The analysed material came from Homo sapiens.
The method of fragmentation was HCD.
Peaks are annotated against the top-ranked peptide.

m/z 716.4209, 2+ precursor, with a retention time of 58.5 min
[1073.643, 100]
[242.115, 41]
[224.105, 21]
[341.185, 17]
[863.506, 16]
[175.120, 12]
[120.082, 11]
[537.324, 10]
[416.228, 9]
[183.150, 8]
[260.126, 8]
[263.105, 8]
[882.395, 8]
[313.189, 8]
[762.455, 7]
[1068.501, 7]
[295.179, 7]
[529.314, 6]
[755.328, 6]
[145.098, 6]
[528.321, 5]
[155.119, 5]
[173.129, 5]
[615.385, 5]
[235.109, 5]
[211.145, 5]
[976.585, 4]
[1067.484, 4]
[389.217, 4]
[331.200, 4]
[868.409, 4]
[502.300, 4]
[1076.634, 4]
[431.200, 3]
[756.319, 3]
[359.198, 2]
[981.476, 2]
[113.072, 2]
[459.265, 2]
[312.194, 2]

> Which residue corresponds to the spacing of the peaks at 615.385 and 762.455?
The spacing of 147.070 matches phenylalanine (F), whose residue mass is 147.068.

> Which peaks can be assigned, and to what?
y1 175.12
y3 389.22
y4 502.30
y5 615.39
y6 762.46
y7 863.51
y8 976.59
y9 1073.64
y9²⁺ 537.32
b3 260.13
b4 359.20
y9-H2O²⁺ 528.32
b3-H2O 242.12
b4-H2O 341.19
a4 331.20
internal-PL-CO 183.15
internal-PL 211.15
internal-PLT 312.19
internal-PLTF 459.27
Imm-F 120.08

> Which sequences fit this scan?
ASTVPLTFLLVDR
ID confidence: 99%

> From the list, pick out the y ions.
y1, y3, y4, y5, y6, y7, y8 and y9.

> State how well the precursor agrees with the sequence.
Computed m/z 716.4139, giving +9.7 ppm error.

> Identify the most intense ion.
The ion observed at m/z 1073.643 is y9. It represents the last 9 residues (PLTFLLVDR), charge 1+.

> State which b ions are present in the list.
b3 and b4.